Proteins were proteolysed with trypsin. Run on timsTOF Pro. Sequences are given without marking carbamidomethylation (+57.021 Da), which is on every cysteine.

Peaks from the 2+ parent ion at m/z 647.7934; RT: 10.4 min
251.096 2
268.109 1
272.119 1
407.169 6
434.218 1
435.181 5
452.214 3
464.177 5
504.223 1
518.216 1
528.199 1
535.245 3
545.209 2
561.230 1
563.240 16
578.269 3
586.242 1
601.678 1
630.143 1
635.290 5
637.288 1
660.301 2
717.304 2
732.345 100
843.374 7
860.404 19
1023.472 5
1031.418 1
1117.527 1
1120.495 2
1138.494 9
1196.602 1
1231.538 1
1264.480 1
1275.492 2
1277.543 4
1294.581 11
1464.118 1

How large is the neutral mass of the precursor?
Taking the proton mass 1.00728 off the m/z and then multiplying by 2 gives 1293.572 Da.

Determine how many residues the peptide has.
A total of 13 residues.

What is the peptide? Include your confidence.
GVDYQPGGSSEAK
Assignment confidence: firm
Competing matches: nothing close

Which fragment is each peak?
272.119 (b3); 434.218 (y4); 435.181 (b4); 504.223 (y5-NH3); 535.245 (a5); 561.230 (y11-NH3²⁺); 563.240 (b5); 578.269 (y6); 635.290 (y7); 660.301 (b6); 717.304 (b7); 732.345 (y8); 843.374 (b9-H2O); 860.404 (y9); 1023.472 (y10); 1120.495 (y11-H2O); 1138.494 (y11); 1294.581 (parent)

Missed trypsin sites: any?
No missed cleavages.

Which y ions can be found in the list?
y4, y6, y7, y8, y9, y10 and y11.

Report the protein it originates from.
1,3-beta-glucanosyltransferase (PDIGIT_LOCUS5878, A0A9W4UDD3), residues 52 to 64.

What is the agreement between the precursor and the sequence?
Taking 647.7991 as the calculated m/z, the error equals -8.8 ppm.